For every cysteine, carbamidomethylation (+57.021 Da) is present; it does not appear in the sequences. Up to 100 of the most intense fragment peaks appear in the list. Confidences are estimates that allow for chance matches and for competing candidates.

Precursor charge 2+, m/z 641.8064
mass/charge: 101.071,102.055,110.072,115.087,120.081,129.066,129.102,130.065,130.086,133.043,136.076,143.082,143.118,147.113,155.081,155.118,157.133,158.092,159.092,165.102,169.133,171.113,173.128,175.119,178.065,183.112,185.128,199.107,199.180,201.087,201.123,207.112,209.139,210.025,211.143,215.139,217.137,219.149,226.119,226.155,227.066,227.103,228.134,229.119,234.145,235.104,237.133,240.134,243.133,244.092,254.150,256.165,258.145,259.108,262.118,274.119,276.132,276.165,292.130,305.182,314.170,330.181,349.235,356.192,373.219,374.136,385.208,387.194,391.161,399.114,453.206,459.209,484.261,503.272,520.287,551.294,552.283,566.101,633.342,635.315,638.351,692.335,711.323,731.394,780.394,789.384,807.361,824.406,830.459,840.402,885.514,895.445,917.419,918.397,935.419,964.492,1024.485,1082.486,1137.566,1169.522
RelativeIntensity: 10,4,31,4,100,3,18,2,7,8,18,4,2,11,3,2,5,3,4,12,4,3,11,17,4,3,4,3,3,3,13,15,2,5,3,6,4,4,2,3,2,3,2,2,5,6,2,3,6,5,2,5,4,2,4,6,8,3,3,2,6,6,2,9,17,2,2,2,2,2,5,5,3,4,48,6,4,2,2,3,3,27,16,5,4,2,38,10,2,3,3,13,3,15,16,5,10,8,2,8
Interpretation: LSFQDGDFPTR, probability 0.99
Modifications: none
Molecular formula: C57H83N15O19
Precursor error: -0.6 ppm
Explained intensity: 50%
Backbone bonds with an ion: 10 of 10
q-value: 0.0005
Measured neutral mass: 1281.598 Da
Order not fixed by the main ion series: none
Ions assigned: 175.119 [y1], 276.165 [y2], 373.219 [y3], 520.287 [y4], 635.315 [y5], 692.335 [y6], 807.361 [y7], 935.419 [y8], 1082.486 [y9], 1169.522 [y10], 201.123 [b2], 158.092 [y1-NH3], 356.192 [y3-NH3], 917.419 [y8-H2O], 918.397 [y8-NH3], 459.209 [y8-H2O^2+], 183.112 [b2-H2O], 330.181 [b3-H2O], 173.128 [a2], 171.113 [int(PT-CO)], 199.107 [int(PT)], 244.092 [int(QD)], 276.132 [int(FQ)], 391.161 [int(FQD)], 101.071 [Q immonium], 120.081 [F immonium]

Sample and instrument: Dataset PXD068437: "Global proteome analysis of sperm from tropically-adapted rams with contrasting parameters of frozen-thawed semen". The sample under study is from Ovis aries. The sample: strain: hair sheep. enzyme=trypsin. Note that the instrument was Q Exactive Plus.